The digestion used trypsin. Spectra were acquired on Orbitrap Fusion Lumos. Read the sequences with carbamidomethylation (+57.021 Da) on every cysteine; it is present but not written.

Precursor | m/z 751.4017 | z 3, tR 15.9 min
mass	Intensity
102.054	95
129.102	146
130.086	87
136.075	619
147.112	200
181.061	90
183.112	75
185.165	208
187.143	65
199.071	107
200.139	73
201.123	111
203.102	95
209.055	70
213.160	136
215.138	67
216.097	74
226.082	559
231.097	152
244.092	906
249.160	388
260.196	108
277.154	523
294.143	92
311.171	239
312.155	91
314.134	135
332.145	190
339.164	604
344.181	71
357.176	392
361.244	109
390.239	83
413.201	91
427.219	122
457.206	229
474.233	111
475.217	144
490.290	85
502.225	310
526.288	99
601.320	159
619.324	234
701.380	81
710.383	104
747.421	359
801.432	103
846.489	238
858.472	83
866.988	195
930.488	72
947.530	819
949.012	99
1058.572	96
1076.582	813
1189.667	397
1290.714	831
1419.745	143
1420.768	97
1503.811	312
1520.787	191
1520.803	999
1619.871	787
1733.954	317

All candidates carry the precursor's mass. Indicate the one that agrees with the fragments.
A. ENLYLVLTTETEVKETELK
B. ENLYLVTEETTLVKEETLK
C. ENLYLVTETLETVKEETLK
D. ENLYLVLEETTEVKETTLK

ENLYLVTETLETVKEETLK, listed as C. Counting the matched b and y ions gives 12 for A, 15 for B, 18 for C and 9 for D.

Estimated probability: 0.99
Annotation:
- a1, 102.05
- y1-H2O, 129.10
- y1-NH3, 130.09
- imm. Y, 136.08
- y1, 147.11
- internal VT-H2O, 183.11
- internal LV-CO, 185.17
- internal TL-CO, 187.14
- internal VT, 201.12
- internal TE-CO, 203.10
- internal LV, 213.16
- internal TL, 215.14
- a2, 216.10
- b2-H2O, 226.08
- internal TE, 231.10
- b2, 244.09
- internal LY-CO, 249.16
- y2, 260.20
- internal LY, 277.15
- internal TET-H2O, 314.13
- internal TET, 332.15
- b3-H2O, 339.16
- internal ETL, 344.18
- b3, 357.18
- y3, 361.24
- internal LYL, 390.24
- y4, 490.29
- b4-H2O, 502.23
- y5-H2O, 601.32
- y5, 619.32
- y12-H2O++, 701.38
- y12++, 710.38
- y6, 747.42
- y14-H2O++, 801.43
- y7, 846.49
- y15-NH3++, 858.47
- y15++, 866.99
- y8, 947.53
- y9-H2O, 1058.57
- y9, 1076.58
- y10, 1189.67
- y11, 1290.71
- y12, 1419.75
- y13, 1520.80
- y14, 1619.87